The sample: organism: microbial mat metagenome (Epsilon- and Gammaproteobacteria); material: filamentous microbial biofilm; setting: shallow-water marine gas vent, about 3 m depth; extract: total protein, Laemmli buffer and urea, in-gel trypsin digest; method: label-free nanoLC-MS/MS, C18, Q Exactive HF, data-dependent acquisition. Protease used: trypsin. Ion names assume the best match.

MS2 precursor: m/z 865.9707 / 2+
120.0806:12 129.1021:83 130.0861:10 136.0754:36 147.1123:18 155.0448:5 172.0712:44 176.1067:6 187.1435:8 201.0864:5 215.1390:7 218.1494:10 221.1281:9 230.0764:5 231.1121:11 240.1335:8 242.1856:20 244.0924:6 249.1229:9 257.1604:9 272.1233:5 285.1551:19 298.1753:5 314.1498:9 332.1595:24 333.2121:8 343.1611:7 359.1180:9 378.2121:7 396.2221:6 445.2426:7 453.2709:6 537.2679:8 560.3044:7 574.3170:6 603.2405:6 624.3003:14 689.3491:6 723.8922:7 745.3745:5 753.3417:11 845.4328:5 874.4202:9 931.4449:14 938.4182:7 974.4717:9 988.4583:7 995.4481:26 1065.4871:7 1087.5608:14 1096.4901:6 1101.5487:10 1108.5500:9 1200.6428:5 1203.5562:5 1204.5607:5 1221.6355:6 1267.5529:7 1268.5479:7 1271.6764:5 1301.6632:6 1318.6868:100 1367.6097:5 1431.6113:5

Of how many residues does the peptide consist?
15 residues in total.

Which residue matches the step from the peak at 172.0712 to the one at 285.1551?
Here the gap is 113.0839, a match for leucine or isoleucine (L/I) with its residue mass of 113.0841.

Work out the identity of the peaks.
y1 at 147.1123 | y2 at 218.1494 | y5 at 574.3170 | y9 at 1108.5500 | y10 at 1221.6355 | y11 at 1318.6868 | y12++ at 723.8922 | b2 at 172.0712 | b3 at 285.1551 | y1-H2O at 129.1021 | y1-NH3 at 130.0861 | y11-NH3 at 1301.6632 | b2-NH3 at 155.0448 | b4-NH3 at 396.2221 | a3 at 257.1604 | internal LK at 242.1856 | internal EN at 244.0924 | internal PLLE at 453.2709 | internal PLLEYE at 745.3745 | imm(Y) at 136.0754

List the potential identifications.
GNLKPLLEYEENLAK (confident, 99%)

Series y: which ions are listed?
y1, y2, y5, y9, y10, y11 and y12.

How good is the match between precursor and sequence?
The error is +1.0 ppm relative to the theoretical m/z of 865.9698.